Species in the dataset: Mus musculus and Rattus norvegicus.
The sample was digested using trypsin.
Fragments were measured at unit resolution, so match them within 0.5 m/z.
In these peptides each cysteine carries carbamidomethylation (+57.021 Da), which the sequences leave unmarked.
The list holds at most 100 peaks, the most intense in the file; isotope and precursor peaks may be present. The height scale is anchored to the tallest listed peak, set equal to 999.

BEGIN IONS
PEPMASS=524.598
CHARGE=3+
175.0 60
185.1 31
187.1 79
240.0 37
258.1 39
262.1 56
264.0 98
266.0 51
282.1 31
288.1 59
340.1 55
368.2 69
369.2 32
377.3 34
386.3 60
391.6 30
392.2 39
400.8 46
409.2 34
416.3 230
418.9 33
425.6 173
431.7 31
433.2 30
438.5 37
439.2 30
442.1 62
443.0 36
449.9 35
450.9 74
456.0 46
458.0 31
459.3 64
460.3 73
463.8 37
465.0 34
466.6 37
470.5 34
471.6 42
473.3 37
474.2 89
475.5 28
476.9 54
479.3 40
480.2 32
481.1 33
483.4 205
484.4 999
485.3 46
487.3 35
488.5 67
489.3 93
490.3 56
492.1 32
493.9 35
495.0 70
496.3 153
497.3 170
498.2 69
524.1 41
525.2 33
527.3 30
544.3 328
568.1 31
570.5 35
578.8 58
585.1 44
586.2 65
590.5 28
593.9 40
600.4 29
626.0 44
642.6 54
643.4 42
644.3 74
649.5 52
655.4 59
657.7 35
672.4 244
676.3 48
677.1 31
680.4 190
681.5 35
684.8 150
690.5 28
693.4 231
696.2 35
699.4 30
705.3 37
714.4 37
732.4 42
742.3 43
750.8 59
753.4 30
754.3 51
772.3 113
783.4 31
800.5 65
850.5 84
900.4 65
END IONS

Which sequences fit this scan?
1. ADAKEEQQQQQLR - 99%

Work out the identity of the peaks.
y1 = 175.0 | y3 = 416.3 | y4 = 544.3 | y5 = 672.4 | y6 = 800.5 | y11^2 = 693.4 | b2 = 187.1 | b6 = 644.3 | b7 = 772.3 | b8 = 900.4 | b5-H2O = 497.3 | y11-NH3^2 or y11-H2O^2 = 684.8